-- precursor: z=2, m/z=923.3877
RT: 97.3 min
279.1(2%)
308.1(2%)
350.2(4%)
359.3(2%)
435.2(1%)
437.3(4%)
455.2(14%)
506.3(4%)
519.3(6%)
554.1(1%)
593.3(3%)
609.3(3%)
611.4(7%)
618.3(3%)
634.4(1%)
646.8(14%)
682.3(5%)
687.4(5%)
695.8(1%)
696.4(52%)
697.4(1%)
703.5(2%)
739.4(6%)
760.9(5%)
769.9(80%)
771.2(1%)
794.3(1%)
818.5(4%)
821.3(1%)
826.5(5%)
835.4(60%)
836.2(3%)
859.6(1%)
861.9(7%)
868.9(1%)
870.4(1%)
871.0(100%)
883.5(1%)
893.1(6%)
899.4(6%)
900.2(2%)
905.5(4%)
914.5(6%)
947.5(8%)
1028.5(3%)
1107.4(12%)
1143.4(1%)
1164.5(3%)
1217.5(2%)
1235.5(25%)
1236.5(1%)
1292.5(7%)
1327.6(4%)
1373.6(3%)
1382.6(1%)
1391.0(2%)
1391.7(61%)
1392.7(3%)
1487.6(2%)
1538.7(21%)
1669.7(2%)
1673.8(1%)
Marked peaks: {"308.1": "y3", "359.3": "b1", "437.3": "y4-H2O", "455.2": "y4", "519.3": "b2", "593.3": "y6-H2O", "611.4": "y6", "682.3": "y7", "739.4": "y8", "818.5": "b5", "899.4": "y9", "900.2": "y9 isotope", "914.5": "precursor-H2O 2+", "947.5": "b6", "1028.5": "y10", "1107.4": "b7", "1164.5": "b8", "1217.5": "b9-H2O", "1235.5": "b9", "1236.5": "b9 isotope", "1292.5": "b10", "1327.6": "y13", "1373.6": "b11-H2O", "1391.7": "b11", "1392.7": "b11 isotope", "1487.6": "y14", "1538.7": "b12", "1669.7": "b13"}
Putative peptide: (tmt)-EC(cam)PSDEC(cam)GAGVFMAS (0.99)
Mods: a TMT 6/10/11-plex tag on the N-terminus, carbamidomethylation on C2 and carbamidomethylation on C7; Chemical formula: C72[13C]4H117N18[15N]O28S3; Calculated monoisotopic mass: 1844.7582 Da; Mass error: +1.4 ppm; Intensity explained: 37%; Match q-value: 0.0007; Observed mass: 1844.761 Da; Termini: one end was not made by the enzyme; Stretches of unproven order: P3-D5, A14-S15

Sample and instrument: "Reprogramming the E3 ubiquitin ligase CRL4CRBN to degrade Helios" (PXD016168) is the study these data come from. Taxonomy: Homo sapiens. Experimental condition: run type: fraction series; strain: Jurkat; material: cells; health: T-cell acute lymphoblastic leukemia cell line; time: 4 hours; tmt channels: vehicle (DMSO) x3, ALV1 1 µM, ALV2 1 µM; fraction: 14. Peptides were generated by digestion with trypsin. Precursors were fragmented using CID; instrument: Orbitrap Fusion Lumos. Fragment m/z values are accurate only to about 0.5.